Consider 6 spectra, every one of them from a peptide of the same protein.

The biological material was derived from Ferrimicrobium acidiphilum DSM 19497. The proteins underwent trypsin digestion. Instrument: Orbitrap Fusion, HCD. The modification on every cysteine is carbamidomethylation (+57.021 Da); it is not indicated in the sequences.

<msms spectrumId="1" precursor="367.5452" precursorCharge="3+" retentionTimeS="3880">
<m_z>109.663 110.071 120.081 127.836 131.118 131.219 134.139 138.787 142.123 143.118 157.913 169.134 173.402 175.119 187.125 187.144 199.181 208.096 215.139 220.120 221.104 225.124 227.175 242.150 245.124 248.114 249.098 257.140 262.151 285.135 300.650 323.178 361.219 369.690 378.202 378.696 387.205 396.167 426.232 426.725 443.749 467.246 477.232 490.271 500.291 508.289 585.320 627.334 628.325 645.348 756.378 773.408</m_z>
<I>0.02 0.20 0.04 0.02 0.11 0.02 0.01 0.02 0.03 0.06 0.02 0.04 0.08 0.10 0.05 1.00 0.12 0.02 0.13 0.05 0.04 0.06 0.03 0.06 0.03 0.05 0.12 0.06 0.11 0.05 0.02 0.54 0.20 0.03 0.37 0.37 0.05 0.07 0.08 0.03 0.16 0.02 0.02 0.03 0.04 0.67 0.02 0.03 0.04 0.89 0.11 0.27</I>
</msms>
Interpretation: TLIQHFVSR 99%
Interpreted peaks: 110.071 is immonium H, 120.081 is immonium F, 175.119 is y1, 187.144 is a2, 199.181 is int LI-CO, 215.139 is b2, 227.175 is int LI, 242.150 is int IQ, 245.124 is y2-NH3, 257.140 is int HF-CO, 262.151 is y2, 285.135 is int HF, 323.178 is y5++, 361.219 is y3, 378.202 is y6-H2O++, 378.696 is y6-NH3++, 387.205 is y6++, 443.749 is y7++, 500.291 is y8++, 508.289 is y4, 627.334 is y5-H2O, 628.325 is y5-NH3, 645.348 is y5, 756.378 is y6-NH3, 773.408 is y6

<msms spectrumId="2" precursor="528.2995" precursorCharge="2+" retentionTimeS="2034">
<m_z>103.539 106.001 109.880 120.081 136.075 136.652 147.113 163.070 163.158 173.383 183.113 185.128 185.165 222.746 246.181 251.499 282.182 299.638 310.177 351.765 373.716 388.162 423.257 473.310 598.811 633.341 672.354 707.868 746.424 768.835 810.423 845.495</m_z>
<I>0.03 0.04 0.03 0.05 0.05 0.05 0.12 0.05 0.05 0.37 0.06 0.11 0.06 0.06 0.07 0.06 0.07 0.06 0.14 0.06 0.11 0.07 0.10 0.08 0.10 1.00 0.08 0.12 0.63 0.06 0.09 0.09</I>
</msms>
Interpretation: [Gln->pyro-Glu]-QVVICQVVK 99%
Interpreted peaks: 147.113 is y1, 183.113 is a2, 246.181 is y2, 282.182 is a3, 310.177 is b3, 373.716 is y6++, 423.257 is b4, 473.310 is y4, 633.341 is y5, 746.424 is y6, 810.423 is b7, 845.495 is y7

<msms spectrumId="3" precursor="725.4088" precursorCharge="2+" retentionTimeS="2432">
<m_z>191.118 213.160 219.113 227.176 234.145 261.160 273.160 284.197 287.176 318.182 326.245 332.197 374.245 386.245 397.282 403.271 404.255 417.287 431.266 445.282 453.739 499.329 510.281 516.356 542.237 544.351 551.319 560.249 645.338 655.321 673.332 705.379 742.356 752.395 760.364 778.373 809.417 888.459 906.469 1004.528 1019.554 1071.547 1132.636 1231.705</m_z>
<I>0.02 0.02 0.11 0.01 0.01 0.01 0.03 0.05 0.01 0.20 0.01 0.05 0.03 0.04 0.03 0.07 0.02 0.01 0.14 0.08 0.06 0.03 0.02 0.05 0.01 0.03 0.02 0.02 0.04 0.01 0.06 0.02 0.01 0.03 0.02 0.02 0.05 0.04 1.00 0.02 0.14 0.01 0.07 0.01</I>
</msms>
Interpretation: FAVLLPGGGSFGISK 99%
Interpreted peaks: 191.118 is a2, 213.160 is int VL, 219.113 is b2, 227.176 is int LL, 234.145 is y2, 284.197 is int AVL, 318.182 is b3, 326.245 is int VLL, 386.245 is y4-H2O, 397.282 is int AVLL, 403.271 is a4, 404.255 is y4, 431.266 is b4, 453.739 is y10++, 510.281 is y11++, 516.356 is a5, 544.351 is b5, 551.319 is y5, 752.395 is y8, 809.417 is y9, 888.459 is y10-H2O, 906.469 is y10, 1019.554 is y11, 1132.636 is y12, 1231.705 is y13

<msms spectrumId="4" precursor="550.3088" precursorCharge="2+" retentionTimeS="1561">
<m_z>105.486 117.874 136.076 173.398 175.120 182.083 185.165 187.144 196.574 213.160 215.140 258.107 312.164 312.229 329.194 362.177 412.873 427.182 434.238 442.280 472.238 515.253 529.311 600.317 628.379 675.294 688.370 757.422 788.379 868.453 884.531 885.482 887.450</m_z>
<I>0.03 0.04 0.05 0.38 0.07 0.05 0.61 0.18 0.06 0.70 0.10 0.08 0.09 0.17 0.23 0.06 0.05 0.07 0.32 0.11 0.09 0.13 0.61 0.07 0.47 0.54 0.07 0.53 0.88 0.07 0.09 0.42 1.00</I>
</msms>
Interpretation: LTQEVSLPGR 99%
Interpreted peaks: 175.120 is y1, 187.144 is a2, 215.140 is b2, 312.164 is y3-NH3, 329.194 is y3, 434.238 is y8-H2O++, 442.280 is y4, 472.238 is b4, 529.311 is y5, 628.379 is y6, 757.422 is y7, 868.453 is y8-NH3, 885.482 is y8

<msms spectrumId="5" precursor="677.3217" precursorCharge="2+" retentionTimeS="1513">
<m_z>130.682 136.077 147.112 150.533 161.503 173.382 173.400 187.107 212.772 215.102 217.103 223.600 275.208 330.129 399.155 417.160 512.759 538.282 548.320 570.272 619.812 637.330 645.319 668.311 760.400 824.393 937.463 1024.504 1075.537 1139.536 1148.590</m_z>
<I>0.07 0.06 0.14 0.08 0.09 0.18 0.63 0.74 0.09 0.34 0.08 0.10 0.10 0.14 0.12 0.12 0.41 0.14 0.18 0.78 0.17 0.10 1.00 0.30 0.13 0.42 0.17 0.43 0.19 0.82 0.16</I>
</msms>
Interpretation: DVDSLM[Oxidation]ESWKK 99%
Interpreted peaks: 147.112 is y1, 187.107 is a2, 215.102 is b2, 275.208 is y2, 330.129 is b3, 399.155 is b4-H2O, 417.160 is b4, 512.759 is y8++, 548.320 is y4, 570.272 is y9++, 619.812 is y10++, 645.319 is precursor-CH4SO++, 668.311 is precursor-H2O++, 760.400 is y6-CH4SO, 824.393 is y6, 1024.504 is y8, 1075.537 is y9-CH4SO, 1139.536 is y9

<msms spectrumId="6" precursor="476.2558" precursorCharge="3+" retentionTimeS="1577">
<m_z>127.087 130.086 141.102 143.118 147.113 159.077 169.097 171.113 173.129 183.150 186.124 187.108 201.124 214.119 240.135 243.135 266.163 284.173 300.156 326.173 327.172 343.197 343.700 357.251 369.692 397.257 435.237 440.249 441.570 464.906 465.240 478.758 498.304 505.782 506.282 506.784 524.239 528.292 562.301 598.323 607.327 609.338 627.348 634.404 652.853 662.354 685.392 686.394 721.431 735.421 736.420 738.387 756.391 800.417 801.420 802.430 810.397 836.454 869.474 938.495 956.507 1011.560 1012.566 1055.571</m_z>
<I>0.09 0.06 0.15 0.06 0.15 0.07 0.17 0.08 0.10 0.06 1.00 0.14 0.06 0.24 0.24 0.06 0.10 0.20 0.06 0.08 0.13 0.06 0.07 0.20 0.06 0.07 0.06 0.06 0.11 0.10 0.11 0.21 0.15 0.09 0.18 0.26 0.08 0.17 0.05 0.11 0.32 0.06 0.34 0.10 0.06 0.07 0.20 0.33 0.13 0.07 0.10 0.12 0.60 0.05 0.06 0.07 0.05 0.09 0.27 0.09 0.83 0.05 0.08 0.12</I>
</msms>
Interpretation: NVGTVSLEETIHK 99%
Interpreted peaks: 130.086 is y1-NH3, 147.113 is y1, 159.077 is int GT, 169.097 is int VS-H2O, 173.129 is int TV-CO, 186.124 is a2, 187.108 is int VS, 201.124 is int TV, 214.119 is b2, 243.135 is int LE, 266.163 is y2-H2O, 284.173 is y2, 369.692 is y6-H2O++, 397.257 is y3, 435.237 is y7++, 478.758 is y8++, 498.304 is y4, 528.292 is y9++, 598.323 is y11-H2O++, 607.327 is y11++, 609.338 is y5-H2O, 627.348 is y5, 738.387 is y6-H2O, 756.391 is y6, 800.417 is b8, 869.474 is y7, 938.495 is y8-H2O, 956.507 is y8, 1055.571 is y9

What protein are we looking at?
Ribonuclease G (rng, A0A0D8FY37).

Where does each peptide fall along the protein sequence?
TLIQHFVSR (123-131), QVVICQVVK (199-207), LTQEVSLPGR (217-226), FAVLLPGGGSFGISK (227-241), DVDSLMESWKK (282-292), NVGTVSLEETIHK (410-422).

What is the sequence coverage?
The sequence coverage is 67 of 521 residues, equal to 13%.